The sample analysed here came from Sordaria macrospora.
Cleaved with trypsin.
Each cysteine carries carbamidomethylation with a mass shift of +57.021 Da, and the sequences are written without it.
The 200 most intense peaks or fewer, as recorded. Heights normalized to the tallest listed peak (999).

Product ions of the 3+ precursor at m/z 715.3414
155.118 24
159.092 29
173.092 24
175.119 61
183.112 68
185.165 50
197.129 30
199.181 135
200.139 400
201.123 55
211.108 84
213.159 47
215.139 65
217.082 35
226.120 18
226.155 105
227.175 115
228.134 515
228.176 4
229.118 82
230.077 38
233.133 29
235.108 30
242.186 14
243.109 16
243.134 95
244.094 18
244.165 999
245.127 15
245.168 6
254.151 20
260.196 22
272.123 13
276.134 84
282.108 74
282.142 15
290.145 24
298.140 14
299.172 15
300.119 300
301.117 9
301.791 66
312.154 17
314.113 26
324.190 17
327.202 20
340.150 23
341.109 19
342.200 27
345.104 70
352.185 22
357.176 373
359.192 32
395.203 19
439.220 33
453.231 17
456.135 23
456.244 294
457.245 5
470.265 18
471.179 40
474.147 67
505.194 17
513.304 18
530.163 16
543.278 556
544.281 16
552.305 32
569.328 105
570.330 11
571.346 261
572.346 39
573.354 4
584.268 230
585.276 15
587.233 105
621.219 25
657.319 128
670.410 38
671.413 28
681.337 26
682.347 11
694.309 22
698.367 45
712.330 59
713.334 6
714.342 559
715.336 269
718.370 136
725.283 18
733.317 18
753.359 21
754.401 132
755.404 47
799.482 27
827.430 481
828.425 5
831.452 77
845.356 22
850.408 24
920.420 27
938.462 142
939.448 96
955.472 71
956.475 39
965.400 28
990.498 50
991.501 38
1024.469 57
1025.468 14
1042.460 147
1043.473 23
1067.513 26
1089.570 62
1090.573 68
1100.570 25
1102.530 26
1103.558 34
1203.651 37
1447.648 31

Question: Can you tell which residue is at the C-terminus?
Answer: K (lysine).

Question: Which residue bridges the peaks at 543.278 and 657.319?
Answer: They sit 114.041 apart, and that matches asparagine (N) (residue mass 114.043).

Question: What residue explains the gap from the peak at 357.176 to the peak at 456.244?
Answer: It works out to 99.068, which fits valine (V) (residue mass 99.068).

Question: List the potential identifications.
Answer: {"NLEVLEDNDFQLGNPSDPK": 0.99}

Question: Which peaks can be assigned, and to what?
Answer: 244.165 [y_2], 543.278 [y_5], 228.134 [b_2], 827.430 [y_8], 200.139 [a_2], 357.176 [b_3], 300.119 [int. PSD], 456.244 [b_4], 1042.460 [b_9], 938.462 [y_9-NH3], 657.319 [y_6], 226.155 [y_2-H2O], 569.328 [b_5], 243.134 [int. LE], 211.108 [b_2-NH3], 276.134 [int. FQ], 229.118 [int. EV], 282.108 [int. PSD-H2O], 345.104 [int. DND], 474.147 [int. EDND], 215.139 [int. LE-CO], 201.123 [int. EV-CO], 185.165 [int. VL-CO], 213.159 [int. VL], 698.367 [b_6], 230.077 [int. DN], 439.220 [b_4-NH3], 359.192 [y_3], 552.305 [b_5-NH3], 342.200 [int. LEV], 340.150 [b_3-NH3], 1043.473 [b_9 M+1], 324.190 [int. LEV-H2O], 544.281 [y_5 M+1], 299.172 [int. QLG], 570.330 [b_5 M+1], 245.168 [y_2 M+1], 457.245 [b_4 M+1]

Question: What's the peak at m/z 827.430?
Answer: m/z 827.430: y_8, the last 8 residues (LGNPSDPK), charge 1+.

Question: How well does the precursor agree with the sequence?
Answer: By calculation the m/z is 715.3429, which means an error of -2.1 ppm.

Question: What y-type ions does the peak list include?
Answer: y2, y3, y5, y6 and y8.

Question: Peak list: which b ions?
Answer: b2, b3, b4, b5, b6 and b9.